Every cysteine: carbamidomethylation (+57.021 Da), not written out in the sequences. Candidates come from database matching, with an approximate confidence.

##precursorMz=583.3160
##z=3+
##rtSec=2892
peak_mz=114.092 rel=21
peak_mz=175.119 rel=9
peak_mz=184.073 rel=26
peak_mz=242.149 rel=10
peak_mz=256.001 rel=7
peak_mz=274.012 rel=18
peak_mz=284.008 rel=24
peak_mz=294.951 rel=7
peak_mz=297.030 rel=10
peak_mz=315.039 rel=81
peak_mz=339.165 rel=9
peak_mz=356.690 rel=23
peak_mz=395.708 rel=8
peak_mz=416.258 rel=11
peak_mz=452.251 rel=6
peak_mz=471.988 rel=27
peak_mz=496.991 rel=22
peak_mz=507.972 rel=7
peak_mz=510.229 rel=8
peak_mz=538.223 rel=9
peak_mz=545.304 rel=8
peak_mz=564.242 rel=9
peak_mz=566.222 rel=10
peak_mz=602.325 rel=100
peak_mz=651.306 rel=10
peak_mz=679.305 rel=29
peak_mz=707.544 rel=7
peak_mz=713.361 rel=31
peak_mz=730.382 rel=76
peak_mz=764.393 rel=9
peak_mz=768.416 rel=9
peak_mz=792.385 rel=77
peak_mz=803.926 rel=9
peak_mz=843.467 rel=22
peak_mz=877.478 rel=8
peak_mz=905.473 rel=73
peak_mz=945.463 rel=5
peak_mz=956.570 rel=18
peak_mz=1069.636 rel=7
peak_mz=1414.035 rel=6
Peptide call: [Acetyl]-VGDDHLLLLQGEQLR, 99%
Mods: acetylation on the N-terminus
Calculated mass: 1746.9264 Da
Precursor error: -0.2 ppm
Explained intensity: 64%
Backbone bonds with an ion: 10 of 14
Protein: Kallikrein-10 (KLK10, O43240)
Position in protein: 96-110
Order not fixed by the main ion series: G2-H5, Q13-L14
Peak annotations:
114.09  a1
175.12  y1
242.15  int. LQ
356.69  y6-H2O^2
416.26  y3
538.22  a5
545.30  y4
566.22  b5
602.33  y5
651.31  a6
679.31  b6
713.36  y6-NH3
730.38  y6
764.39  a7
792.39  b7
803.93  y14^2
843.47  y7
877.48  a8
905.47  b8
1069.64  y9

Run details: Sample from Homo sapiens. Enzyme used for proteolysis: trypsin. Precursors were fragmented using HCD.